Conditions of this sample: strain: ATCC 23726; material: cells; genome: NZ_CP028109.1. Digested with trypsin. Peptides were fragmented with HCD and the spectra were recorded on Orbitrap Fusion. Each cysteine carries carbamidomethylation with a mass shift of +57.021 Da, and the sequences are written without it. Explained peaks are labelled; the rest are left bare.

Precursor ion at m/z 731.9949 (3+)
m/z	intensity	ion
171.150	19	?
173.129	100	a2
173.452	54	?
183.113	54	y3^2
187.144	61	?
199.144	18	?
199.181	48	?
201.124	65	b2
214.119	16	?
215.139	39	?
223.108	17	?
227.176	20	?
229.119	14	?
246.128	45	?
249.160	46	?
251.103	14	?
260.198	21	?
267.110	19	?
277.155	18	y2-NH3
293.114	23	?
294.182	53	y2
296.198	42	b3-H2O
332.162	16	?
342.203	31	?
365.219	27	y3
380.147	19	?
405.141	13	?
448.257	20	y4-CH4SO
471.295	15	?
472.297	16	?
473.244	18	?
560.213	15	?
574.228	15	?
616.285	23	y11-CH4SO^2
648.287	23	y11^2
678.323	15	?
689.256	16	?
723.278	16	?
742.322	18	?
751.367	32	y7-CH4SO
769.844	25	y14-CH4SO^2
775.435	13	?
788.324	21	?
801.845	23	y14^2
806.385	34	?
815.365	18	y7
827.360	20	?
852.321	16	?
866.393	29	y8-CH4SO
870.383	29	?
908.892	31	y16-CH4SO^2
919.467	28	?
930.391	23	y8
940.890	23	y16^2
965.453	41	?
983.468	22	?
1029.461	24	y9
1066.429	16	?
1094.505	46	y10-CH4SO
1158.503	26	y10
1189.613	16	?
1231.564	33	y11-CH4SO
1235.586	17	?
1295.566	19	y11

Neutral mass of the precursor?
From (m/z − 1.00728) × 3 we get 2192.963 Da.

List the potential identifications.
VTLYDGSYHEVDSSEM(ox)AFK - 99%